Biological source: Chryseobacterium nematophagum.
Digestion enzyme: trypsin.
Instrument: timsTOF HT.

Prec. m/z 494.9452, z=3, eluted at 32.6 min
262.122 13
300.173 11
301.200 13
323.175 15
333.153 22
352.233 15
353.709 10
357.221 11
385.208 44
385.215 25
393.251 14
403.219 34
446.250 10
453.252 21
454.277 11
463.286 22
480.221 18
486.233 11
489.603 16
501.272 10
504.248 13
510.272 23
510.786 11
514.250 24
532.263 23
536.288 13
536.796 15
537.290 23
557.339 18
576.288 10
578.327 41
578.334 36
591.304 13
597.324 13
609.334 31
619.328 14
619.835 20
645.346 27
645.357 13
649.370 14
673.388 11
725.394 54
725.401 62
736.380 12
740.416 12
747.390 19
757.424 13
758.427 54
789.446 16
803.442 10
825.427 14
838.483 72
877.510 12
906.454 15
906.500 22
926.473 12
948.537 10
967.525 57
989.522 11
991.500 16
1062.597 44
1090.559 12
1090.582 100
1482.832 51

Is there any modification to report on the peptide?
Nope.

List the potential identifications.
HKHIELFNAFVK, 99%

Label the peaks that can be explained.
y3 at 393.25, y5 at 578.33, y6 at 725.40, y7 at 838.48, y8 at 967.53, y10²⁺ at 609.33, y11²⁺ at 673.39, b3 at 403.22, b5 at 645.35, b5²⁺ at 323.18, b6 at 758.43, b7²⁺ at 453.25, b8²⁺ at 510.27, b9 at 1090.58, b10²⁺ at 619.33, y9-H2O at 1062.60, b3-H2O at 385.21, b6-H2O at 740.42, b8-H2O²⁺ at 501.27, b9-H2O²⁺ at 536.80, b9-NH3²⁺ at 537.29, int FNA at 333.15, int FNAF at 480.22, int ELFN at 504.25

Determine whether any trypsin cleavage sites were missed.
n = 1; after K2.

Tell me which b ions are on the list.
b3, b5, b6, b7, b8, b9 and b10.